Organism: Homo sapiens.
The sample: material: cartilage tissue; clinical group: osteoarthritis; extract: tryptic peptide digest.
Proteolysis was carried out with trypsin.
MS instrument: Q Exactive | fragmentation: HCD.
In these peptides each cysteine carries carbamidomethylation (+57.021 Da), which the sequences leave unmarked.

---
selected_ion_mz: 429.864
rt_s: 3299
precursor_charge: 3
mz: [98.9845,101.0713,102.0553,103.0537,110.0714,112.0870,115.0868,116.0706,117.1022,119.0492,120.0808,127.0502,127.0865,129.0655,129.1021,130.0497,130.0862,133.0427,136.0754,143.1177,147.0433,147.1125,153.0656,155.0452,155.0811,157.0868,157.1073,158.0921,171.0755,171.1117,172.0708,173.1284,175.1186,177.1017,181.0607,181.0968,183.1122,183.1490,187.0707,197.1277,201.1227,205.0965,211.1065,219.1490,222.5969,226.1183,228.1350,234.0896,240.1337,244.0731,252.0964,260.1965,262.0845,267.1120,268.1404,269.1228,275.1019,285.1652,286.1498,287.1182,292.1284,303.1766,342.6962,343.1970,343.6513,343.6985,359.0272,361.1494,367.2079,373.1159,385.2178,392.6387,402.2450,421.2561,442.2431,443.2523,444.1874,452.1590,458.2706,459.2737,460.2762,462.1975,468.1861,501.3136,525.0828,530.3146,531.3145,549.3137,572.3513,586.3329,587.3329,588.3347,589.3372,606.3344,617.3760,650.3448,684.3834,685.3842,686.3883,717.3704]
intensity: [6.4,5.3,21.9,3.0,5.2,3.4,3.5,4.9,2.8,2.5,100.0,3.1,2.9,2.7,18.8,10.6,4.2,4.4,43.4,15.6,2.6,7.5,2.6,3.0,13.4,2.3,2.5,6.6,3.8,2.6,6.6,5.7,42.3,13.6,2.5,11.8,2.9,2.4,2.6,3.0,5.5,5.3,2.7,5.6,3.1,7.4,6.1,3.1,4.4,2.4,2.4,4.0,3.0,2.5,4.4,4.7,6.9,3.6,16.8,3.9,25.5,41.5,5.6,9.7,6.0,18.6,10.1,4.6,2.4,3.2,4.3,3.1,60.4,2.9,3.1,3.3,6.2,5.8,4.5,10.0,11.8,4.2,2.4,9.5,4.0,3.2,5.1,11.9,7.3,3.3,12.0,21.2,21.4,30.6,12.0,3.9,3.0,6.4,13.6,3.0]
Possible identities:
1. YQCTEGFVQR, 0.99
PTMs: only the fixed ones | Formula: C55H82N16O18S | Monoisotopic mass: 1286.5714 Da | Intensity explained: 52% | Bond coverage: 7 of 9 | Observed mass: 1286.570 Da | Order not fixed by the main ion series: Y1-Q2, T4-E5
Identified fragments:
* 101.0713 = Q immonium
* 102.0553 = E immonium
* 112.0870 = R-17 immonium
* 120.0808 = F immonium
* 133.0427 = C(cam) immonium
* 136.0754 = Y immonium
* 157.1073 = y1-18
* 158.0921 = y1-17
* 175.1186 = y1
* 177.1017 = internal GF-28
* 187.0707 = internal EG
* 205.0965 = internal GF
* 228.1350 = internal VQ
* 234.0896 = internal CT-28
* 244.0731 = internal CT-18
* 262.0845 = internal CT
* 275.1019 = b2-17
* 285.1652 = y2-18
* 286.1498 = y2-17
* 292.1284 = b2
* 303.1766 = y2
* 385.2178 = y3-17
* 402.2450 = y3
* 452.1590 = b3
* 549.3137 = y4
* 606.3344 = y5
* 717.3704 = y6-18